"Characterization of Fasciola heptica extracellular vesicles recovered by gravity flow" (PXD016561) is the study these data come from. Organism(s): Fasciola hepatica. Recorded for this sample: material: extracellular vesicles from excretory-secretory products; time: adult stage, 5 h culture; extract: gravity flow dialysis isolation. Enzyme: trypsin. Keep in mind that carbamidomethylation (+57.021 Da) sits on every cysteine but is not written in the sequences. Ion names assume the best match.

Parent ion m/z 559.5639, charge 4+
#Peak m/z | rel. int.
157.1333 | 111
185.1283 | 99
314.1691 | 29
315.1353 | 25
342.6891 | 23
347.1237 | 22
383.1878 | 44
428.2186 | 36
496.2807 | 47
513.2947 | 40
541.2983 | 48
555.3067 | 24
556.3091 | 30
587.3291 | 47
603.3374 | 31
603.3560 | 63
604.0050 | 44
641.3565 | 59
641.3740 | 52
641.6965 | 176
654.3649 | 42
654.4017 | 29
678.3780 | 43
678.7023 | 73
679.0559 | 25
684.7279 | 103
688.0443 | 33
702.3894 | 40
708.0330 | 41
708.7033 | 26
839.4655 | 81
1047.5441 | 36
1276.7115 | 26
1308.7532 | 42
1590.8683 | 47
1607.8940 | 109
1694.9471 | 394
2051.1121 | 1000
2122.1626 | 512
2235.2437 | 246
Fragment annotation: 587.3291 y5; 342.6891 y6^2; 1607.8940 y15; 1694.9471 y16; 603.3560 y17^3; 641.3565 y18^3; 2051.1121 y19; 2122.1626 y20; 185.1283 b2; 314.1691 b3; 428.2186 b4; 541.2983 b5; 1308.7532 b13; 1590.8683 y15-NH3; 839.4655 y16-NH3^2; 157.1333 a2; 555.3067 parent-NH3^4; 2235.2437 parent
Candidates: {"LAENLSGSRPVIASRPPAPFR": "probable"}
PTMs: none | Formula: C99H163N31O28 | Theoretical neutral mass: 2234.2284 Da | Error: -0.8 ppm | Bonds covered: 9 of 20 | Source protein: Williams-beuren syndrome critical region protein (D915_008989, A0A4E0RXD8) | Observed mass: 2234.226 Da | Residues the ladder does not order: G7-A13, S14-R15, P17-R21